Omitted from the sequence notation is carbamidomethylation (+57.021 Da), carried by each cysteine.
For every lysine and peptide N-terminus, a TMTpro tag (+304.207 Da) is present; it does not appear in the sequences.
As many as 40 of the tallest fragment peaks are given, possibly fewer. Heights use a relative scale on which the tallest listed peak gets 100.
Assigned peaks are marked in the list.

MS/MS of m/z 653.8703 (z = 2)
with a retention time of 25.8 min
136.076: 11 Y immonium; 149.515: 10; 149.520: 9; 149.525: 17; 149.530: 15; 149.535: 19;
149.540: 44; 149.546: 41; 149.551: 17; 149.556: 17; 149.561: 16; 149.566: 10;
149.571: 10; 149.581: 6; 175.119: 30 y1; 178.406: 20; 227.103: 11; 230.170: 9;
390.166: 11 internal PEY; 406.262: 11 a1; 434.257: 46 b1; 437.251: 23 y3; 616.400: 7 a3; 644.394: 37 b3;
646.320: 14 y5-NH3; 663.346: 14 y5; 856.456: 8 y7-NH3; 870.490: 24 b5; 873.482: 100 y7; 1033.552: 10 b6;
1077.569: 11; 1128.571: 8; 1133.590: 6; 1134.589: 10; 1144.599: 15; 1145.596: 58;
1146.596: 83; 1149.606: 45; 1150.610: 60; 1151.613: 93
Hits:
1. EPLPEYVR: secure, 98%
Monoisotopic mass: 1305.7253 Da
Error: +0.5 ppm
Share of listed intensity explained: 34%
Bond coverage: 5 of 7
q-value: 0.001
Protein match: RNA-binding protein NOB1 (NOB1, Q9ULX3)

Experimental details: Sample: Homo sapiens. Sample details: strain: HCT116; material: cell lysate; extract: soluble fraction after 48-58 °C heat gradient; multiplexed treatments: water control, O-acetyl-ADP-ribose, ADP-ribose, nicotinamide, NAD, AMP (1 mM each). Digested with trypsin. Recorded with HCD fragmentation (instrument: Orbitrap Fusion Lumos).